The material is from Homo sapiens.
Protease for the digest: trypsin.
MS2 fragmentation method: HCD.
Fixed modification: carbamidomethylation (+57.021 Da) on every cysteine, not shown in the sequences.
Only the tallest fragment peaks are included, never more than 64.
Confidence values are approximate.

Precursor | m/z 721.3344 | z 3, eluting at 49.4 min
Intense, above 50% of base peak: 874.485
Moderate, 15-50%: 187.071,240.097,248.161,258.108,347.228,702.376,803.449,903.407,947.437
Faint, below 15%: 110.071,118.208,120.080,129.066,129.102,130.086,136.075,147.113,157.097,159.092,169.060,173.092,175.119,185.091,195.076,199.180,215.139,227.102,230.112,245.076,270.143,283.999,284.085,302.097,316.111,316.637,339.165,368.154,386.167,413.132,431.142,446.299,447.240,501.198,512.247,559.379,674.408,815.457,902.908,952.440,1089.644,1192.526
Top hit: (carb)-SGEDEQQEQTIAEDLVVTK (confidence 0.90)
Modifications: carbamylation on the N-terminus | Precursor mass error: -9.6 ppm | Explained intensity: 40% | Protein: Proliferation-associated protein 2G4 (PA2G4, Q9UQ80) | Location: 2-20 | Species: Homo sapiens | Order not shown by the fragments: S1-I11
Fragment ions: y1-H2O (129.102), y1-NH3 (130.086), y1 (147.113), y4-NH3^2+ (215.139), y2 (248.161), GED-H2O internal (284.085), GED internal (302.097), AED internal (316.111), y3 (347.228), EQQ-H2O internal (368.154), EQQ internal (386.167), GEDE internal (431.142), y4 (446.299), y5 (559.379), y6 (674.408), y7 (803.449), y8 (874.485)